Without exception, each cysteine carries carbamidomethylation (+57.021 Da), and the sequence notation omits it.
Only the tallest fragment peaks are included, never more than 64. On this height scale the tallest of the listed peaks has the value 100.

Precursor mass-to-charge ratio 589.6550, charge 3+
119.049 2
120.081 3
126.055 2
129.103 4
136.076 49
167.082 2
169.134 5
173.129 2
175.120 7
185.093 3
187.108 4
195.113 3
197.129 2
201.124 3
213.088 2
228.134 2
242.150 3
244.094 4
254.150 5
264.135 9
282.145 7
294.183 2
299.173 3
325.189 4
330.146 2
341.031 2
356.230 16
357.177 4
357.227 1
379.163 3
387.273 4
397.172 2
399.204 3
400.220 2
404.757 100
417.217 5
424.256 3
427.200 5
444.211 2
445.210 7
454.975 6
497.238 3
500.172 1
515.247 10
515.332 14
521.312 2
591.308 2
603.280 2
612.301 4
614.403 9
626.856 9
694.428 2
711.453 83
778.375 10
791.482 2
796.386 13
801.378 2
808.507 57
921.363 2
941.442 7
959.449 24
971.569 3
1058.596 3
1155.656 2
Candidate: ASLQDPPSYPPVQVIR
Match confidence: 99%
Precursor mass error: +3.9 ppm
Intensity explained: 90%
From protein: Transmembrane protein 44 (TMEM44, Q2T9K0)
Residues: 405-420
Precursor neutral mass: 1765.943 Da
Order taken from the database: A1-Q4, V14-I15
Fragment assignments:
136.076 imm(Y)
167.082 internal PS-H2O
169.134 internal PV-CO
173.129 internal SL-CO
175.120 y1
185.093 internal PS
195.113 internal PP
197.129 internal PV
201.124 internal SL
213.088 internal DP
228.134 internal VQ
242.150 internal LQ
244.094 internal QD
254.150 b3-H2O
264.135 internal PPS-H2O
282.145 internal PPS
294.183 internal PPV
325.189 internal PVQ
356.230 y6++
357.177 internal LQD
387.273 y3
397.172 internal DPPS
400.220 b4
404.757 y7++
424.256 internal PVQV
444.211 internal SLQD
445.210 internal PPSY
497.238 b5-H2O
515.247 b5
515.332 y4
521.312 internal PPVQV
612.301 b6
614.403 y5
626.856 y11++
694.428 y6-NH3
711.453 y6
778.375 b8-H2O
791.482 y7-NH3
796.386 b8
808.507 y7
941.442 b9-H2O
959.449 b9
971.569 y8
1058.596 y9
1155.656 y10

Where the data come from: The sample material stems from Homo sapiens. MS/MS fragmentation: HCD.